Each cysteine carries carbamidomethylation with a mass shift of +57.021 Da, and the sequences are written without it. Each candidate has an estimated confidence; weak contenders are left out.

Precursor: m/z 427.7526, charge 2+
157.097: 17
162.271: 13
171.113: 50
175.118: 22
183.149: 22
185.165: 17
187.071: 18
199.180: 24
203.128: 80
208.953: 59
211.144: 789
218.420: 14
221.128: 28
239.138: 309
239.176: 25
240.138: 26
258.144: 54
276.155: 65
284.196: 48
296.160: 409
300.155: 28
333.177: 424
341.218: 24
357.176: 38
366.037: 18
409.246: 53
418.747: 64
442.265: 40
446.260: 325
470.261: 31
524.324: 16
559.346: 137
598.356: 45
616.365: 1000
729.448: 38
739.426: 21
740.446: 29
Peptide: [Formyl]-PLGLIGEK
Est. probability: 0.90
PTMs: formylation on the N-terminus; Theoretical neutral mass: 853.4909 Da; Explained intensity: 88%; Bonds covered: 6 of 7; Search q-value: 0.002; Protein's organism: Aquifex aeolicus; Order not fixed by the main ion series: E7-K8
Ion assignments:
internal LG: 171.113
internal GE: 187.071
a2: 211.144
b2-H2O: 221.128
b2: 239.138
y2-H2O: 258.144
y2: 276.155
internal LGL: 284.196
b3: 296.160
internal IGE: 300.155
y3: 333.177
internal GLIG: 341.218
b4: 409.246
prec-H2O^2: 418.747
y4: 446.260
y5: 559.346
y6-H2O: 598.356
y6: 616.365
y7: 729.448

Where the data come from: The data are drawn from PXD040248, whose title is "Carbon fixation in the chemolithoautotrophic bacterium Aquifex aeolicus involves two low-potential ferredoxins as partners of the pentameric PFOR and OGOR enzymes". The biological material was derived from Aquifex aeolicus. The sample: strain: VF5; material: cells; medium: SME mineral medium with thiosulfate under H2/CO2; time: late exponential phase; extract: total protein extract (5% SDS), S-Trap digestion. The peptides result from digestion with trypsin. Measured on Q Exactive (HCD).